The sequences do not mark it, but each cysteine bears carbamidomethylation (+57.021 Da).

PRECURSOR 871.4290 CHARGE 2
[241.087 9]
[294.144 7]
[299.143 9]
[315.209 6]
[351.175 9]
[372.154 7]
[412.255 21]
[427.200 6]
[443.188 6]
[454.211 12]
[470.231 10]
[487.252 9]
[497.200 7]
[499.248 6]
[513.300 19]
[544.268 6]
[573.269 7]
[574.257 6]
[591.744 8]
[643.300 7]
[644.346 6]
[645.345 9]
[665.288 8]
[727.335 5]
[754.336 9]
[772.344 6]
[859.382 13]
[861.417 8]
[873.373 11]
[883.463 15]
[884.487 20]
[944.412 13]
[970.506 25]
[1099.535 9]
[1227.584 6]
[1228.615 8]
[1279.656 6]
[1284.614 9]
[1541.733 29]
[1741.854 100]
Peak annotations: 1541.73 -> y17+, 970.51 -> y10+, 412.26 -> y4+, 513.30 -> y5+, 883.46 -> y9+, 859.38 -> b10+, 1284.61 -> y14+, 754.34 -> b9-H2O+, 1099.54 -> y11+, 643.30 -> b8+, 644.35 -> y6+, 772.34 -> b9+, 1227.58 -> y13+
Best candidate: LSGEAGGAESPAAMTPAPK
Assignment confidence: almost certain, 99%
Close rivals: none
Error: +4.7 ppm
Protein: Uncharacterized protein (CHLRE_07g332600v5, A0A2K3DK06)
Position in protein: 1863-1881

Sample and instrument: Species of origin: Chlamydomonas reinhardtii. Sample details: material: purified mitochondria; extract: immunoprecipitation eluate. Enzymatic digestion was performed using trypsin. The spectra were recorded on Q Exactive.